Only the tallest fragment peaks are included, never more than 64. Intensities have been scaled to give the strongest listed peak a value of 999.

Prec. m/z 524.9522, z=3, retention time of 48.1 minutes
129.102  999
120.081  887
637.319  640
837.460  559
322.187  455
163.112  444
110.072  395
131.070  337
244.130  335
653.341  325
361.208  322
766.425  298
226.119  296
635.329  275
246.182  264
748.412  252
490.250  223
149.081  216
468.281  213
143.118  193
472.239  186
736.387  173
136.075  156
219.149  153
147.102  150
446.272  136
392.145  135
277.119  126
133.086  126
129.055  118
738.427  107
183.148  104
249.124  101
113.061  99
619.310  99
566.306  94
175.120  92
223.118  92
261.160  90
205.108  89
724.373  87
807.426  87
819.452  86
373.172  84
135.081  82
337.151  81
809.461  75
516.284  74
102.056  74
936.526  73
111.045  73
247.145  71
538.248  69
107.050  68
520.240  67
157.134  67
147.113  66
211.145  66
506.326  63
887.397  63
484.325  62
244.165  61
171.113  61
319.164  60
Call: LAHPFSLAVFEDKV
Confidence: 99%
Competing matches: none
Formula: C75H113N17O20
Theoretical neutral mass: 1571.8348 Da
Intensity explained: 62%
Cleavages seen: 9 of 13
Taxon: Homo sapiens
Peak assignments:
| m/z | ion |
|---|---|
| 102.056 | imm E |
| 110.072 | imm H |
| 120.081 | imm F |
| 143.118 | AV-CO internal |
| 157.134 | a2 |
| 171.113 | AV internal |
| 219.149 | VF-CO internal |
| 244.130 | DK internal |
| 246.182 | y2 |
| 247.145 | VF internal |
| 249.124 | FE-CO internal |
| 277.119 | FE internal |
| 319.164 | y5²⁺ |
| 322.187 | b3 |
| 361.208 | y3 |
| 373.172 | EDK internal |
| 392.145 | FED internal |
| 472.239 | y4-H2O |
| 490.250 | y4 |
| 516.284 | PFSLA internal |
| 520.240 | FEDK internal |
| 566.306 | b5 |
| 619.310 | y5-H2O |
| 635.329 | b6-H2O |
| 637.319 | y5 |
| 653.341 | b6 |
| 736.387 | y6 |
| 738.427 | a7 |
| 748.412 | b7-H2O |
| 766.425 | b7 |
| 807.426 | y7 |
| 809.461 | a8 |
| 819.452 | b8-H2O |
| 837.460 | b8 |
| 936.526 | b9 |

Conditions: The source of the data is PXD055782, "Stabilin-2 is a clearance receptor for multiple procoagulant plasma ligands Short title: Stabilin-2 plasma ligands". Organism of origin: Homo sapiens. Experimental condition: material: cultured cells incubated with human plasma; treatment: human plasma and biotin (TurboID proximity labeling); extract: streptavidin pull-down of biotinylated proteins. Digestion protease: trypsin. Instrument: Q Exactive; fragmentation: HCD.